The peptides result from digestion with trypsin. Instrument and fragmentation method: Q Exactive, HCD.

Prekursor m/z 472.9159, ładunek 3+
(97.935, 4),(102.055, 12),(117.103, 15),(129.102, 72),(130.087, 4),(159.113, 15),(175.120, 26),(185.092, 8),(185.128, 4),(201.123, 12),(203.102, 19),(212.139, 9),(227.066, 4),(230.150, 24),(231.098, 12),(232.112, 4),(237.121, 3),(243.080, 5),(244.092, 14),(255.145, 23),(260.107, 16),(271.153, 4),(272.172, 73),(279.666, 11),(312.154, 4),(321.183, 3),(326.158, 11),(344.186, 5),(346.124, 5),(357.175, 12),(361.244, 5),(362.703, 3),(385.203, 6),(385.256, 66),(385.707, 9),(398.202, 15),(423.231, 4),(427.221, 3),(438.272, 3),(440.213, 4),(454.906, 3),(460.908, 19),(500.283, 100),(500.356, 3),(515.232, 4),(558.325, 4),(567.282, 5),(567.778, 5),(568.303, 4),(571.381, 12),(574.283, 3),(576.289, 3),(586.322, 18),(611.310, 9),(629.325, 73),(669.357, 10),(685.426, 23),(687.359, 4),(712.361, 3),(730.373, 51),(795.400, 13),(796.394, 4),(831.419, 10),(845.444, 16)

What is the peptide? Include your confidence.
TKQDLTTEDIPR - very strong

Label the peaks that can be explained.
ion	m/z
immonium E	102.055
y(1)	175.120
internal-TT-H2O	185.092
internal-TT	203.102
b(2)-H2O	212.139
b(2)	230.150
internal-TE	231.098
b(4)++	237.121
internal-QD	244.092
y(2)-NH3	255.145
y(2)	272.172
b(6)++	344.186
internal-TED	346.124
y(6)-NH3++	357.175
y(3)	385.256
b(7)-H2O++	385.707
y(4)	500.283
a(5)	558.325
b(5)-H2O	568.303
b(5)	586.322
y(5)-H2O	611.310
y(5)	629.325
b(6)-H2O	669.357
y(6)-H2O	712.361
y(6)	730.373
y(7)	831.419

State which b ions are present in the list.
b2, b4, b5 and b6.

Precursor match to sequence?
m/z (calc) = 472.9158; error = +0.2 ppm.

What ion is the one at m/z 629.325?
The ion y(5) gives the peak at m/z 629.325; it corresponds to the last 5 residues (EDIPR), charge 1+.